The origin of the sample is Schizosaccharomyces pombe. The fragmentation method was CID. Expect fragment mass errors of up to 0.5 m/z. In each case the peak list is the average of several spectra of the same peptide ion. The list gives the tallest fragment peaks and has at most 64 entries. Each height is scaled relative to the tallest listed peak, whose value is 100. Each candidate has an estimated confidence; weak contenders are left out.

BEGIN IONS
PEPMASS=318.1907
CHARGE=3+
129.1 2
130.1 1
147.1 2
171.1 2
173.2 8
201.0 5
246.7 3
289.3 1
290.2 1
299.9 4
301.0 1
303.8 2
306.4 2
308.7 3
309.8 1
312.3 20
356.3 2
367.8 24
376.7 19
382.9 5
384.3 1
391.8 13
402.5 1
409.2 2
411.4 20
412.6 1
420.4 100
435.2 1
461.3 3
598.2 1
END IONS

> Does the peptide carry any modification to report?
Modifications to report: none.

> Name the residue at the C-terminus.
Lysine [K].

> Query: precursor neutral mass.
Applying (m/z − 1.00728) × 3 yields 951.550 Da.

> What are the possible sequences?
IGALHSLNK (prob. 0.99)

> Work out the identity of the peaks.
y8²⁺ at 420.4 | y8-H2O²⁺ at 411.4 | precursor-H2O³⁺ at 312.3 | y7²⁺ at 391.8 | y7-H2O²⁺ at 382.9 | y5²⁺ at 299.9 | y4 at 461.3 | b5²⁺ at 246.7 | b2 at 171.1 | y1 at 147.1